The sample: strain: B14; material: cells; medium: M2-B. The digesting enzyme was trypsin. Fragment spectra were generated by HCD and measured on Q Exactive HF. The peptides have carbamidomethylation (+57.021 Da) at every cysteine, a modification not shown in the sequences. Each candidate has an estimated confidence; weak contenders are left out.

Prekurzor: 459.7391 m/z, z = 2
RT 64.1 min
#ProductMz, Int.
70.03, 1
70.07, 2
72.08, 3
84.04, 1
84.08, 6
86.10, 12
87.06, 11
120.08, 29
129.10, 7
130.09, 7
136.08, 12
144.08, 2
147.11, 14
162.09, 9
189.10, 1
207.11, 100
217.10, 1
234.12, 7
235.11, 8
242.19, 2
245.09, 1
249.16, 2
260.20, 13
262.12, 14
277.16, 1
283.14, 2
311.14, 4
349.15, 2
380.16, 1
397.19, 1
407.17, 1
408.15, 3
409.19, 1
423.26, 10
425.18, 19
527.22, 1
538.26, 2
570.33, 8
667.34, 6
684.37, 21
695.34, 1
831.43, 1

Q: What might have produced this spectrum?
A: SFNFYLK [99%]

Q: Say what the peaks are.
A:
84.08 → Imm-K-NH3
86.10 → Imm-L/I
87.06 → Imm-N
120.08 → Imm-F
129.10 → y1-H2O
130.09 → y1-NH3
136.08 → Imm-Y
147.11 → y1
207.11 → a2
217.10 → b2-H2O
234.12 → internal FN-CO
235.11 → b2
242.19 → y2-H2O
260.20 → y2
262.12 → internal FN
277.16 → y4-NH3^2
283.14 → internal FY-CO
311.14 → internal FY
349.15 → b3
423.26 → y3
425.18 → internal NFY
538.26 → internal NFYL
570.33 → y4
667.34 → y5-NH3
684.37 → y5
831.43 → y6

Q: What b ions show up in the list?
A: b2 and b3.